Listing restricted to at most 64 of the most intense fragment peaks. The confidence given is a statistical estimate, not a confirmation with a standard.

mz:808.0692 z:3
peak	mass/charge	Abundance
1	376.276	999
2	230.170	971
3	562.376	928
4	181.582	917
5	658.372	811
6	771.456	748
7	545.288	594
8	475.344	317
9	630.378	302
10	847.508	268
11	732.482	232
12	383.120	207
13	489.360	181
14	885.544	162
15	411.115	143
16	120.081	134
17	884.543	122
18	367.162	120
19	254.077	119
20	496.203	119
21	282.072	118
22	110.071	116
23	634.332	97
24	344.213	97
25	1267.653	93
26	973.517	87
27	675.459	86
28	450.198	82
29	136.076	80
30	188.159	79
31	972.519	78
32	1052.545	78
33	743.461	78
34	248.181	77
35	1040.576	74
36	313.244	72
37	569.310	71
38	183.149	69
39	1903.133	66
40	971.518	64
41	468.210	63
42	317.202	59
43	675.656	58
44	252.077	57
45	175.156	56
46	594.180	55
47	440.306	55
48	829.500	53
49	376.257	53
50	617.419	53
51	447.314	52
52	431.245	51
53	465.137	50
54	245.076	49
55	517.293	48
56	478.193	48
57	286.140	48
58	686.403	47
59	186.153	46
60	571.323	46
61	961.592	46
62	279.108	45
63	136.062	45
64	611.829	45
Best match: [TMT6plex]-NSNIILS[Phospho]S[Phospho]DEIDGISVK[TMT6plex] 99%
Molecular formula: C92[13C]8H172N22[15N]2O40P2; Error: +0.4 ppm; Bond coverage: 12 of 16; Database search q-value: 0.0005; Protein match: Uncharacterized protein (PF3D7_1359900, A0A5K1K916); Observed mass: 2421.186 Da; Order not fixed by the main ion series: S7-I11
Fragment annotation:
* 376.28 = y1 +K[TMT6plex]
* 475.34 = y2 +V
* 562.38 = y3 +S
* 675.46 = y4 +I
* 732.48 = y5 +G
* 847.51 = y6 +D
* 344.21 = b1 +[TMT6plex]-N
* 431.25 = b2 +S
* 545.29 = b3 +N
* 658.37 = b4 +I
* 771.46 = b5 +I
* 884.54 = b6 +L
* 829.50 = y6-H2O
* 517.29 = a3
* 630.38 = a4
* 743.46 = a5
* 245.08 = int. DE
* 286.14 = int. IDG
* 230.17 = cleaved tag

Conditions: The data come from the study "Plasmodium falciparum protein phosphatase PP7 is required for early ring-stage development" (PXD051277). The sample originates from Plasmodium falciparum 3D7. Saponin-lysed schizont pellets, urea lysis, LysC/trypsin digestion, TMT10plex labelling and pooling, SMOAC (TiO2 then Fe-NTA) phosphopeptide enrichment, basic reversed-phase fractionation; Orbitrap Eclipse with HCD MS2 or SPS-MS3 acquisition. Sample conditions: strain: 3D7 DiCre PP7-HA:loxP; material: schizonts (saponin-lysed parasite pellet); medium: RPMI 1640 with Albumax II in human erythrocytes; extract: SMOAC phosphopeptide enrichment, basic reversed-phase fractionation; tmt channels: vehicle (DMSO) vs rapamycin-induced PP7 disruption, 5 each; fraction: fraction 4. Enzyme used for proteolysis: trypsin. Measured on Orbitrap Eclipse (HCD).